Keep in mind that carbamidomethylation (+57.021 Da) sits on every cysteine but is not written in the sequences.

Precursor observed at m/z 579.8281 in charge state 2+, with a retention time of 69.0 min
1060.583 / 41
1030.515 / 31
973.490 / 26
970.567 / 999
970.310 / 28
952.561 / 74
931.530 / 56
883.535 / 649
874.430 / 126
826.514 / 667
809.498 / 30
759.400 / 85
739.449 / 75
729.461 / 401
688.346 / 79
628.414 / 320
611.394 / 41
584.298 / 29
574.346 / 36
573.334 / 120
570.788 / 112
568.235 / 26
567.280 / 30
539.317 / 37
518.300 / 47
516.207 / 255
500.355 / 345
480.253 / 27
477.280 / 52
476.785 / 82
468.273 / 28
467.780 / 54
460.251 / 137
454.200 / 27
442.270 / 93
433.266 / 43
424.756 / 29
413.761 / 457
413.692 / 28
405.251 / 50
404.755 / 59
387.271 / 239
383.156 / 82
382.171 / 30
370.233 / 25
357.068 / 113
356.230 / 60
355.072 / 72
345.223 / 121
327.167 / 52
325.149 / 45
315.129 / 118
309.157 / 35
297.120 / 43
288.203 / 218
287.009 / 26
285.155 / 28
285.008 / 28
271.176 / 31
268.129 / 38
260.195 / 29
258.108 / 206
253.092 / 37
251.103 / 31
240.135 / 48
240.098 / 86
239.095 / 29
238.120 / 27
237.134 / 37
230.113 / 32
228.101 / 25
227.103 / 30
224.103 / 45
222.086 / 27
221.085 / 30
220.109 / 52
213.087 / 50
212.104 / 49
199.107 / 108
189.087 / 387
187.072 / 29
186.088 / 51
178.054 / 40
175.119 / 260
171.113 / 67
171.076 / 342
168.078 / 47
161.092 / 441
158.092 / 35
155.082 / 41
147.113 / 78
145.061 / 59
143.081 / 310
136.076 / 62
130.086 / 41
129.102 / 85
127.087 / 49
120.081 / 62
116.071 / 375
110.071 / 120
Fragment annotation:
175.119	y1+ +R
288.203	y2+ +L
387.271	y3+ +V
500.355	y4+ +L
628.414	y5+ +Q
729.461	y6+ +T
826.514	y7+ +P
413.761	y7++
883.535	y8+ +G
442.270	y8++
970.567	y9+ +S
189.087	b2+ +ST
158.092	y1-NH3+
271.176	y2-NH3+
356.230	y6-H2O++
404.755	y7-H2O++
405.251	y7-NH3++
433.266	y8-H2O++
952.561	y9-H2O+
476.785	y9-H2O++
171.076	b2-H2O+
258.108	b3-H2O+
315.129	b4-H2O+
161.092	a2+
127.087	int GP-CO
145.061	int SG
155.082	int GP
171.113	int PT-CO
199.107	int PT
212.104	int TQ-H2O
230.113	int TQ
309.157	int PTQ-H2O
327.167	int PTQ
539.317	int PTQLV
Sequence: STSGPTQLVLR
Confidence in the match: 99%
Calculated monoisotopic mass: 1157.6404 Da | Precursor error: +1.0 ppm | Protein: F-box-like/WD repeat-containing protein TBL1XR1 (Tbl1xr1, Q8BHJ5) | Neutral mass: 1157.642 Da | Specificity: one end was not made by the enzyme | Order not fixed by the main ion series: S1-T2

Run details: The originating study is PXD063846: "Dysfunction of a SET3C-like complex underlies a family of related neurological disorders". The sample under study is from Mus musculus. The study asks how neurodevelopmental disorder genes TBLR1, ANKRD11 and SETD5 assemble with the NCoR corepressor into a SET3C-like complex, and whether pathogenic missense mutations disrupt it. Tagged wild-type or mutant baits (TBLR1-mCherry in TBLR1-null Flp-In T-REx 293 cells, EGFP-ANKRD11, EGFP-SETD5) were immunoprecipitated in triplicate transfections and co-purifying proteins were identified by mass spectrometry. Experimental condition: strain: Flp-In T-REx 293; material: cells; genotype: TBLR1 knockout; treatment: bait: wild-type TBLR1-mCherry. Proteins were subjected to digestion with trypsin. Precursors were fragmented using HCD.